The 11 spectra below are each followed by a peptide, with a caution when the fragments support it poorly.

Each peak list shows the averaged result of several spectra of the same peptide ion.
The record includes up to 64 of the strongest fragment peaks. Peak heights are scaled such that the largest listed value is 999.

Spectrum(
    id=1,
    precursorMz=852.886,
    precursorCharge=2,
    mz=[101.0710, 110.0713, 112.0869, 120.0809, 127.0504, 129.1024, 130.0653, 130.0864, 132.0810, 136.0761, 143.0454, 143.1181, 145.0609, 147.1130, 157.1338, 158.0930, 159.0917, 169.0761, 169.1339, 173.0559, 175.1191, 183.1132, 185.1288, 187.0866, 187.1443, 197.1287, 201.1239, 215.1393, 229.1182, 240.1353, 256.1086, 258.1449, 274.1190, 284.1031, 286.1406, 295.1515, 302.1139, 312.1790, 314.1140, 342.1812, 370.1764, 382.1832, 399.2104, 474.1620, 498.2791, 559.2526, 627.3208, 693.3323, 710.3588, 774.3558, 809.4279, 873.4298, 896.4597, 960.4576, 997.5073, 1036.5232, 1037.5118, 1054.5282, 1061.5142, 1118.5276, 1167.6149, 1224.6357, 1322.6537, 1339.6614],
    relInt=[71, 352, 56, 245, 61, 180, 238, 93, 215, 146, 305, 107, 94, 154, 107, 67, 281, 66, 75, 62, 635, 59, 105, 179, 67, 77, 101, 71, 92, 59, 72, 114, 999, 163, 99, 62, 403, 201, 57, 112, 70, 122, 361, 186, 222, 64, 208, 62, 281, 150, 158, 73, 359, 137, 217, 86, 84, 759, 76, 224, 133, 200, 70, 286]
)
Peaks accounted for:
| m/z | ion |
|---|---|
| 175.1191 | y1 |
| 312.1790 | y2 |
| 399.2104 | y3 |
| 498.2791 | y4 |
| 627.3208 | y5 |
| 774.3558 | y6 |
| 873.4298 | y7 |
| 960.4576 | y8 |
| 1061.5142 | y9 |
| 1118.5276 | y10 |
| 302.1139 | b2 |
| 474.1620 | b4 |
| 158.0930 | y1-NH3 |
| 295.1515 | y2-NH3 |
| 382.1832 | y3-NH3 |
| 710.3588 | y6-CH4SO |
| 809.4279 | y7-CH4SO |
| 896.4597 | y8-CH4SO |
| 997.5073 | y9-CH4SO |
| 1054.5282 | y10-CH4SO |
| 1167.6149 | y11-CH4SO |
| 1224.6357 | y12-CH4SO |
| 1339.6614 | y13-CH4SO |
| 693.3323 | y13-H2O^2 |
| 284.1031 | b2-H2O |
| 274.1190 | a2 |
| 145.0609 | N[+0.9840]G-CO internal |
| 173.0559 | N[+0.9840]G internal |
| 201.1239 | EV-CO internal |
| 229.1182 | EV internal |
| 286.1406 | N[+0.9840]GL internal |
| 110.0713 | H immonium |
| 112.0869 | R-NH3 immonium |
| 159.0917 | W immonium |
Leading candidate: DWN[+0.9840]GLGTSVM[+15.9949]EVSHR, probability 99%
Elemental formula: C71H109N21O26S; Matched intensity: 70%; Residues the ladder does not order: D1-W2, N3-G4

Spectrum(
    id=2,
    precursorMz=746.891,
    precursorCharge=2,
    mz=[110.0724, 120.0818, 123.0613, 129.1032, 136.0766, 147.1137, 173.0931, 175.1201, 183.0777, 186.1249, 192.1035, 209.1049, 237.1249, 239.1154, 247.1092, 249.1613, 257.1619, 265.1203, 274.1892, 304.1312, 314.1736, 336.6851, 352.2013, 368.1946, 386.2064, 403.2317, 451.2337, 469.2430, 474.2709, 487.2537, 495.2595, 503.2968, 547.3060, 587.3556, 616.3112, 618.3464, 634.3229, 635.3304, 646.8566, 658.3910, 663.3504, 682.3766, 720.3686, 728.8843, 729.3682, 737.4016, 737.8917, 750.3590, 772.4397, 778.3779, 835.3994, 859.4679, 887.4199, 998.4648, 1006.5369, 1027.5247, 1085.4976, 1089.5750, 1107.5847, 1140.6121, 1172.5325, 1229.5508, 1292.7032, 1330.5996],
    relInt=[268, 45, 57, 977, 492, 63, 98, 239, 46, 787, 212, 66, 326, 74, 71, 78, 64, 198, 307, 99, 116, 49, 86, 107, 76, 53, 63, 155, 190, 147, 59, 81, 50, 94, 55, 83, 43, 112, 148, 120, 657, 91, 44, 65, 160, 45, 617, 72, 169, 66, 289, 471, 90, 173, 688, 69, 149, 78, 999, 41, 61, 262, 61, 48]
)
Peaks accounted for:
| m/z | ion |
|---|---|
| 175.1201 | y1 |
| 274.1892 | y2 |
| 403.2317 | y3 |
| 474.2709 | y4 |
| 587.3556 | y5 |
| 658.3910 | y6 |
| 772.4397 | y7 |
| 859.4679 | y8 |
| 1006.5369 | y9 |
| 1107.5847 | y10 |
| 618.3464 | y11^2 |
| 1292.7032 | y12 |
| 646.8566 | y12^2 |
| 682.3766 | y13^2 |
| 386.2064 | b4 |
| 487.2537 | b5 |
| 634.3229 | b6 |
| 835.3994 | b8 |
| 257.1619 | y2-NH3 |
| 495.2595 | y9-NH3^2 |
| 1089.5750 | y10-H2O |
| 183.0777 | b2-H2O |
| 368.1946 | b4-H2O |
| 469.2430 | b5-H2O |
| 616.3112 | b6-H2O |
| 173.0931 | a2 |
| 737.8917 | parent-H2O^2 |
| 186.1249 | GK internal |
| 314.1736 | IAE internal |
| 120.0818 | F immonium |
Leading candidate: EAGKTFSNAIAEVR, probability 99%
Elemental formula: C64H105N19O22; Matched intensity: 54%; Residues the ladder does not order: none

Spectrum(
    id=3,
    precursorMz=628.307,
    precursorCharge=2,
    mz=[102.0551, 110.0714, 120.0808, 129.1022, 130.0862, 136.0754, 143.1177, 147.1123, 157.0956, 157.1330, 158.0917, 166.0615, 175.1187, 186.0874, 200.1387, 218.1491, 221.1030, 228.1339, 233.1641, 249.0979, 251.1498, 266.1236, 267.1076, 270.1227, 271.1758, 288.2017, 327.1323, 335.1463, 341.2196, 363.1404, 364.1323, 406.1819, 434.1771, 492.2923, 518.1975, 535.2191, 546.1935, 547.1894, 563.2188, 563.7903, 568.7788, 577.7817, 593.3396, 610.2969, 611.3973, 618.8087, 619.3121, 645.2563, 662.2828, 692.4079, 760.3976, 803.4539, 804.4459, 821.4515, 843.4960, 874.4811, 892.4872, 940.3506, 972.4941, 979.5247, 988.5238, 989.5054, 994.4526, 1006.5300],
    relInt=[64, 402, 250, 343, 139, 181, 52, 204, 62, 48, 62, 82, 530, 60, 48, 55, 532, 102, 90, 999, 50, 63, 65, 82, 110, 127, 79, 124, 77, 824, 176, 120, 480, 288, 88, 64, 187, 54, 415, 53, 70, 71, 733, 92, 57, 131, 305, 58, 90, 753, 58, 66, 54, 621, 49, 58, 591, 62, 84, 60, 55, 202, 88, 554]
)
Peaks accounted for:
| m/z | ion |
|---|---|
| 175.1187 | y1 |
| 288.2017 | y2 |
| 492.2923 | y4 |
| 593.3396 | y5 |
| 692.4079 | y6 |
| 821.4515 | y7 |
| 892.4872 | y8 |
| 249.0979 | b2 |
| 158.0917 | y1-NH3 |
| 271.1758 | y2-NH3 |
| 874.4811 | y8-H2O |
| 989.5054 | y9-H2O |
| 563.7903 | y10-H2O^2 |
| 546.1935 | b5-H2O |
| 645.2563 | b6-H2O |
| 221.1030 | a2 |
| 102.0551 | E immonium |
| 110.0714 | H immonium |
| 120.0808 | F immonium |
| 547.1894 | b5-H2O iso1 |
Leading candidate: E[-18.0106]HN[+0.9840]AEVTGFIR, probability 99%
Elemental formula: C55H82N16O18; Matched intensity: 52%; Residues the ladder does not order: E1-H2, G8-F9

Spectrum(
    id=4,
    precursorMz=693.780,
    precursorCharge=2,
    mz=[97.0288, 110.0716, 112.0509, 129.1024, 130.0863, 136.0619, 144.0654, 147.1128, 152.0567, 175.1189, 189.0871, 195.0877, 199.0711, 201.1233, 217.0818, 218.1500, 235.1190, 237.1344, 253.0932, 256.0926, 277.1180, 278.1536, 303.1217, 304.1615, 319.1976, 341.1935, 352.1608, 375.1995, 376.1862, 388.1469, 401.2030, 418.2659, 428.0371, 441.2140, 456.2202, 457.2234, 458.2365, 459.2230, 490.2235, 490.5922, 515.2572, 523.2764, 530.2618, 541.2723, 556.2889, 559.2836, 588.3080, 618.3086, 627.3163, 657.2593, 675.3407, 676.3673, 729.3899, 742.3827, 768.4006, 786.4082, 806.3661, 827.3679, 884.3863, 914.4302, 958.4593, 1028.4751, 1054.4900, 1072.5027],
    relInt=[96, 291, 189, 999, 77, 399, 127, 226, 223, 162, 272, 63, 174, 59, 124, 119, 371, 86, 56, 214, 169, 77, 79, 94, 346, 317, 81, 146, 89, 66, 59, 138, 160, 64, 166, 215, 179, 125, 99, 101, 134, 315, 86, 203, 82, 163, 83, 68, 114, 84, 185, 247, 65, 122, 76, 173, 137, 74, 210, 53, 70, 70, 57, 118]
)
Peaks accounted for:
| m/z | ion |
|---|---|
| 175.1189 | y1 |
| 304.1615 | y2 |
| 375.1995 | y3 |
| 657.2593 | y5 |
| 827.3679 | y7 |
| 884.3863 | y8 |
| 217.0818 | b2 |
| 388.1469 | b5 |
| 458.2365 | y4-H3PO4 |
| 559.2836 | y5-H3PO4 |
| 729.3899 | y7-H3PO4 |
| 786.4082 | y8-H3PO4 |
| 958.4593 | y10-H3PO4 |
| 1072.5027 | y12-H3PO4 |
| 199.0711 | b2-H2O |
| 256.0926 | b3-H2O |
| 189.0871 | a2 |
Leading candidate: DTGGGDGGLTT[+79.9663]AER, probability 85% / DTGGGDGGLT[+79.9663]TAER, probability 10%
Elemental formula: C50H84N17O27P; Matched intensity: 24%; Residues the ladder does not order: D1-T2, G8-L9, T10-T11

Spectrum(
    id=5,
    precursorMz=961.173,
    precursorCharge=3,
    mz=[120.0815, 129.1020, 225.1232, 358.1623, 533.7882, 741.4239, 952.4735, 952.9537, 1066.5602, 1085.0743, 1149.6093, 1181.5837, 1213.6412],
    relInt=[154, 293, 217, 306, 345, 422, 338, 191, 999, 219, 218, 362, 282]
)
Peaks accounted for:
| m/z | ion |
|---|---|
| 741.4239 | y7 |
| 1066.5602 | y10 |
| 533.7882 | y10^2 |
| 1181.5837 | y11 |
| 1085.0743 | y19^2 |
| 358.1623 | b3 |
| 952.4735 | y9-NH3 |
Leading candidate: EDLVQQSLYRLELIDPNNPDVIAAR, probability 60%

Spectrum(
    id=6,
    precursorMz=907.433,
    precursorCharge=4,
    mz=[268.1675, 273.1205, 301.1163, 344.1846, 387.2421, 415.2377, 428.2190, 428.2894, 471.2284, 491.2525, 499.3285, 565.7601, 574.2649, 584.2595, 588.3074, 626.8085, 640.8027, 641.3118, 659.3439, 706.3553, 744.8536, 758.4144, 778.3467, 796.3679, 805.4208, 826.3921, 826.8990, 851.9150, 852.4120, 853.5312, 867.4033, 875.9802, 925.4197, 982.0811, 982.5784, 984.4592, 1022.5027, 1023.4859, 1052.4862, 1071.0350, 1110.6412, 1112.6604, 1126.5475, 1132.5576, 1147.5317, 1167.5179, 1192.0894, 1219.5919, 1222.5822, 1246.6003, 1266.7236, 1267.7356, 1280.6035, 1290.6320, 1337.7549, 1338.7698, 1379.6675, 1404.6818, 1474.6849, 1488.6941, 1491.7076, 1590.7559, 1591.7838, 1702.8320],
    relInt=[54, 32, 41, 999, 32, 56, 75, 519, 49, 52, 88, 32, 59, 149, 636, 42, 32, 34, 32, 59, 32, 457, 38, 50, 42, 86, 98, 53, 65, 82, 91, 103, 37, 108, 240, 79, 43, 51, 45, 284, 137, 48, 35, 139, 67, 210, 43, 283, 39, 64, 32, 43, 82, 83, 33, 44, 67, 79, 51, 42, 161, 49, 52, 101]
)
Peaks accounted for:
| m/z | ion |
|---|---|
| 706.3553 | y6 |
| 805.4208 | y7 |
| 1702.8320 | y15 |
| 851.9150 | y15^2 |
| 1022.5027 | y18^2 |
| 1071.0350 | y19^2 |
| 1192.0894 | y21^2 |
| 1126.5475 | y20-NH3^2 |
| 852.4120 | y15^2 iso1 |
Leading candidate: E[-18.0106]QDRM[+15.9949]PLNYVNQPPMIPHSVEGYQVTTNTNR, probability 60%

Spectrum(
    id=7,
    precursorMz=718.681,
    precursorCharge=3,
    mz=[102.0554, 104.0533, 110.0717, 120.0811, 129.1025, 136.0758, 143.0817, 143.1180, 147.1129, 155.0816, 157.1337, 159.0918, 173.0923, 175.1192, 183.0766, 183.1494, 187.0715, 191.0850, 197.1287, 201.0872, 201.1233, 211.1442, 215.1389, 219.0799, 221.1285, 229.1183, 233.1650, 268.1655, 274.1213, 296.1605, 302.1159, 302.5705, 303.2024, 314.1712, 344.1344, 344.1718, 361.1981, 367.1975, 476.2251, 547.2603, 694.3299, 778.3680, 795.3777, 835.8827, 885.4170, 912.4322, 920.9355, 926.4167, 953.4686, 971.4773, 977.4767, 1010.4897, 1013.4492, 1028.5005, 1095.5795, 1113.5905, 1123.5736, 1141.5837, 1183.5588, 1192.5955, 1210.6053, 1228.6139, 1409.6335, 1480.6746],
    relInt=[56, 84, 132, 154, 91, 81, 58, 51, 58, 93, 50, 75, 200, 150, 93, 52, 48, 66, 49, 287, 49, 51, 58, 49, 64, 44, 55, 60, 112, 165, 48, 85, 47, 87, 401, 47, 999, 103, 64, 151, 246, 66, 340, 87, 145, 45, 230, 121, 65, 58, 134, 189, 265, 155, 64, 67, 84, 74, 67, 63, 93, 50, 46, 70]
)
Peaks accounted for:
| m/z | ion |
|---|---|
| 175.1192 | y1 |
| 361.1981 | y2 |
| 476.2251 | y3 |
| 547.2603 | y4 |
| 694.3299 | y5 |
| 795.3777 | y6 |
| 926.4167 | y7 |
| 1013.4492 | y8 |
| 1183.5588 | y10 |
| 778.3680 | y13^2 |
| 835.8827 | y14^2 |
| 885.4170 | y15^2 |
| 920.9355 | y16^2 |
| 977.4767 | y17^2 |
| 201.0872 | b2 |
| 314.1712 | b3 |
| 971.4773 | b9 |
| 1028.5005 | b10 |
| 1141.5837 | b11 |
| 1228.6139 | b12 |
| 344.1718 | y2-NH3 |
| 183.0766 | b2-H2O |
| 296.1605 | b3-H2O |
| 367.1975 | b4-H2O |
| 953.4686 | b9-H2O |
| 1010.4897 | b10-H2O |
| 1123.5736 | b11-H2O |
| 1210.6053 | b12-H2O |
| 102.0554 | a1 |
| 173.0923 | a2 |
| 1113.5905 | a11 |
| 187.0715 | AD internal |
| 191.0850 | SM-CO internal |
| 201.1233 | IS internal |
| 219.0799 | SM internal |
| 274.1213 | DW-CO internal |
| 302.1159 | DW internal |
| 104.0533 | M immonium |
| 120.0811 | F immonium |
| 159.0918 | W immonium |
Leading candidate: EALAVDRTDGISMTFADWR, probability 99%
Elemental formula: C93H144N26O31S; Matched intensity: 75%; Residues the ladder does not order: E1-A2, R7-D9

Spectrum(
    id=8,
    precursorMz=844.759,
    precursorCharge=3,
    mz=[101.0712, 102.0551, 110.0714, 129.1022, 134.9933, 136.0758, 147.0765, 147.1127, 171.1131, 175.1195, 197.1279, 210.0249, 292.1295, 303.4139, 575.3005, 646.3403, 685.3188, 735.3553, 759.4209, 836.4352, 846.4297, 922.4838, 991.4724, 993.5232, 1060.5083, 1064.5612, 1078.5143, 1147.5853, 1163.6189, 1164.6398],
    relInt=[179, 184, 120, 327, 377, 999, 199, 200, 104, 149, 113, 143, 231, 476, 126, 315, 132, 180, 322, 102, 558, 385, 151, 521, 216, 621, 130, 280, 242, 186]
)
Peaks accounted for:
| m/z | ion |
|---|---|
| 147.1127 | y1 |
| 575.3005 | y5 |
| 646.3403 | y6 |
| 759.4209 | y7 |
| 922.4838 | y8 |
| 993.5232 | y9 |
| 1064.5612 | y10 |
| 1163.6189 | y11 |
| 991.4724 | b9 |
| 1078.5143 | b10 |
| 685.3188 | b12^2 |
| 129.1022 | y1-H2O |
| 1060.5083 | b10-H2O |
| 102.0551 | a1 |
| 171.1131 | VA internal |
| 292.1295 | YQ internal |
| 101.0712 | Q immonium |
| 136.0758 | Y immonium |
| 1164.6398 | y11 iso1 |
Leading candidate: EGYTKVQNASYQVAAYLADEIAK, probability 90%
Elemental formula: C113H174N28O38; Matched intensity: 67%; Residues the ladder does not order: E1-A9, Y11-Q12, D19-A22

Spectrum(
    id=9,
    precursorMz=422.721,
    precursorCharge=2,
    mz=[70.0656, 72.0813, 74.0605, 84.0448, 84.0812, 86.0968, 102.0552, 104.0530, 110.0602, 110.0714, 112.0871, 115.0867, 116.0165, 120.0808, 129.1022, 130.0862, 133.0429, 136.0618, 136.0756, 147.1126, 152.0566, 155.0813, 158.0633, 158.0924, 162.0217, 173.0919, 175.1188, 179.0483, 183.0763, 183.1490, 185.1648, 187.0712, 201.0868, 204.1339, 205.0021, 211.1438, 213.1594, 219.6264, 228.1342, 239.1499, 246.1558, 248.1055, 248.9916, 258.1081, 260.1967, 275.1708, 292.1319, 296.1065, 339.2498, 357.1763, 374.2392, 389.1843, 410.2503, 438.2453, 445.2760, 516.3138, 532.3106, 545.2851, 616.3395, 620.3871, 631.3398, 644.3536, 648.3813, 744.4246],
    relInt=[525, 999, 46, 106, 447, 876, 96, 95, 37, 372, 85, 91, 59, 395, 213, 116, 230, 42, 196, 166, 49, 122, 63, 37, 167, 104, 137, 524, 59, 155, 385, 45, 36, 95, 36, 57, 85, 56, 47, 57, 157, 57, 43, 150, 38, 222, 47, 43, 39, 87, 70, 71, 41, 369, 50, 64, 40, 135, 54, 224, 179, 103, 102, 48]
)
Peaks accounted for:
| m/z | ion |
|---|---|
| 179.0483 | y1 |
| 292.1319 | y2 |
| 389.1843 | y3 |
| 545.2851 | y4 |
| 644.3536 | y5 |
| 201.0868 | b2 |
| 183.0763 | b2-H2O |
| 438.2453 | b4-H2O |
| 219.6264 | b4-H2O^2 |
| 648.3813 | b6-H2O |
| 102.0552 | a1 |
| 173.0919 | a2 |
| 183.1490 | PL-CO internal |
| 211.1438 | PL internal |
| 70.0656 | P immonium |
| 72.0813 | V immonium |
| 84.0448 | E-H2O immonium |
| 86.0968 | L/I immonium |
| 112.0871 | R-NH3 immonium |
| 133.0429 | C(cam) immonium |
Leading candidate: EAVRPLC[+57.0215], probability 99%
Elemental formula: C35H61N11O11S; Matched intensity: 48%; Residues the ladder does not order: E1-A2

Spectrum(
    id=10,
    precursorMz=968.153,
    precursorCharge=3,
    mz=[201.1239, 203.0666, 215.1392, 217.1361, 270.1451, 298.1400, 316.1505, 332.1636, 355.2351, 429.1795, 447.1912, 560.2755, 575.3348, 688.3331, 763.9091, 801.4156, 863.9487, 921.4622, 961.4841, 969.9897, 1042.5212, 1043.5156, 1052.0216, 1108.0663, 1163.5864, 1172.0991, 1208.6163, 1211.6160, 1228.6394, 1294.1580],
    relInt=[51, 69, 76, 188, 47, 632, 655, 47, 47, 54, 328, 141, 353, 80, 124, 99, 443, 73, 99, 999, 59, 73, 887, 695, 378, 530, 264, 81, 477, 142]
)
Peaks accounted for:
| m/z | ion |
|---|---|
| 575.3348 | y5 |
| 763.9091 | y13^2 |
| 863.9487 | y15^2 |
| 921.4622 | y16^2 |
| 969.9897 | y17^2 |
| 1108.0663 | y19^2 |
| 1172.0991 | y20^2 |
| 1228.6394 | y21^2 |
| 1294.1580 | y22^2 |
| 203.0666 | b2 |
| 316.1505 | b3 |
| 447.1912 | b4 |
| 560.2755 | b5 |
| 688.3331 | b6 |
| 801.4156 | b7 |
| 961.4841 | y17-NH3^2 |
| 1042.5212 | y18-H2O^2 |
| 1163.5864 | y20-NH3^2 |
| 298.1400 | b3-H2O |
| 429.1795 | b4-H2O |
| 1043.5156 | b9-H2O |
| 201.1239 | SL internal |
| 215.1392 | TI internal |
| 332.1636 | SLM internal |
| 355.2351 | LQL internal |
Leading candidate: DSLMLQLYPDAELRESHTIDVLMGR, probability 90%
Elemental formula: C125H204N34O41S2; Matched intensity: 82%; Residues the ladder does not order: D1-S2, A11-E12, L13-D20, V21-R25

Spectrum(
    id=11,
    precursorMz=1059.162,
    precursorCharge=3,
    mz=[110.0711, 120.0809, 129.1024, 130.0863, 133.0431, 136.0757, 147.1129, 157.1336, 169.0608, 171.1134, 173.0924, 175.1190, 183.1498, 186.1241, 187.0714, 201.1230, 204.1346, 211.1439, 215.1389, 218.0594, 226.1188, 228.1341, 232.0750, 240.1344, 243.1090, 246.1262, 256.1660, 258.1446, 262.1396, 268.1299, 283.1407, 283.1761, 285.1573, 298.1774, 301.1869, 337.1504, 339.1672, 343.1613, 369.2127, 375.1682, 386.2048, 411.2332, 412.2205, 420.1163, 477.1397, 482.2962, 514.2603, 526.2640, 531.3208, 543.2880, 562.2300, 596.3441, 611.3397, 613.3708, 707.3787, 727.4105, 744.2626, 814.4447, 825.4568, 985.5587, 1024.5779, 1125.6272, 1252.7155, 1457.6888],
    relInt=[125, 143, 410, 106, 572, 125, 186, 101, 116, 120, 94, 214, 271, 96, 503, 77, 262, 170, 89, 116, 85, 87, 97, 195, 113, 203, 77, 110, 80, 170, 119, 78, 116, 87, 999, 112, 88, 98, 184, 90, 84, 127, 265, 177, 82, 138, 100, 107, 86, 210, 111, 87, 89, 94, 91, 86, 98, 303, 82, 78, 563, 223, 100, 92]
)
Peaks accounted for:
| m/z | ion |
|---|---|
| 147.1129 | y1 |
| 204.1346 | y2 |
| 301.1869 | y3 |
| 543.2880 | y5 |
| 727.4105 | y7 |
| 814.4447 | y8 |
| 1024.5779 | y10 |
| 1125.6272 | y11 |
| 187.0714 | b2 |
| 129.1024 | y1-H2O |
| 130.0863 | y1-NH3 |
| 186.1241 | y2-H2O |
| 283.1761 | y3-H2O |
| 411.2332 | y4-H2O |
| 412.2205 | y4-NH3 |
| 526.2640 | y5-NH3 |
| 611.3397 | y12-NH3^2 |
| 169.0608 | b2-H2O |
| 268.1299 | b3-H2O |
| 744.2626 | b8-H2O |
| 258.1446 | a3 |
| 171.1134 | GL internal |
| 183.1498 | PI-CO internal |
| 201.1230 | IS internal |
| 211.1439 | PI internal |
| 215.1389 | IT internal |
| 218.0594 | C[+57.0215]G internal |
| 226.1188 | QP internal |
| 228.1341 | LN internal |
| 232.0750 | AC[+57.0215] internal |
| 243.1090 | NQ internal |
| 283.1407 | QPG internal |
| 298.1774 | PIS internal |
| 369.2127 | PISA internal |
| 375.1682 | C[+57.0215]IT internal |
| 386.2048 | SALN internal |
| 420.1163 | C[+57.0215]GSD internal |
| 482.2962 | PISAL internal |
| 596.3441 | PISALN internal |
| 133.0431 | C(cam) immonium |
Leading candidate: EGVC[+57.0215]GSDGLN[+0.9840]MN[+0.9840]GKN[+0.9840]GLAC[+57.0215]ITPISALNQPGK, probability 90%
Elemental formula: C130H215N37O49S3; Matched intensity: 75%; Residues the ladder does not order: E1-G2, V3-I20, P22-I23, A25-L26, N27-Q28

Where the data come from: Sampled organism(s): Escherichia coli. Fragmentation: HCD.